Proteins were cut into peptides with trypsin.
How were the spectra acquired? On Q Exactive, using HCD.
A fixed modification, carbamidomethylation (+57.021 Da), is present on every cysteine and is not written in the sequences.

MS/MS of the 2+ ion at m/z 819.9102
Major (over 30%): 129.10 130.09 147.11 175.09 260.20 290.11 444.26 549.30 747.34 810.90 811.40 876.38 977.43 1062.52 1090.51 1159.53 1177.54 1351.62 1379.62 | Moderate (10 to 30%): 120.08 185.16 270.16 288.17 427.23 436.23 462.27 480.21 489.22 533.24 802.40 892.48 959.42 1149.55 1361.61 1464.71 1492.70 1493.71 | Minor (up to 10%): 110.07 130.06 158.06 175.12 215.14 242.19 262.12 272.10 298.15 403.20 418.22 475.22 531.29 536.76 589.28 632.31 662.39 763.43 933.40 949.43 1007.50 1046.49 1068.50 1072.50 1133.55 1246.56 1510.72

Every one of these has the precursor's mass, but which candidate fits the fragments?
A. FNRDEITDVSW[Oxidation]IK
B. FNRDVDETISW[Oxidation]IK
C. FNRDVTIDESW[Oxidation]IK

Option B. b and y ions matched to peaks: 12 for A, 21 for B and 14 for C.

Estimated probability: 0.90
Explained peaks:
120.08	immonium F
129.10	y1-18
130.09	y1-17
147.11	y1
215.14	internal-TI
242.19	y2-18
260.20	y2
262.12	b2
272.10	internal-SW[Oxidation]-18
290.11	internal-SW[Oxidation]
403.20	internal-ISW[Oxidation]
418.22	b3
444.26	y3-18
462.27	y3
480.21	b8-18^2
489.22	b8^2
531.29	y4-18
533.24	b4
536.76	b9-18^2
549.30	y4
589.28	b10^2
632.31	b5
662.39	y5
747.34	b6
763.43	y6
810.90	parent-18^2
811.40	parent-18^2 13C
876.38	b7
892.48	y7
949.43	a8
959.42	b8-18
977.43	b8
1007.50	y8
1062.52	a9
1072.50	b9-18
1090.51	b9
1149.55	a10
1159.53	b10-18
1177.54	b10
1351.62	a11
1361.61	b11-18
1379.62	b11
1464.71	a12
1492.70	b12
1493.71	b12 13C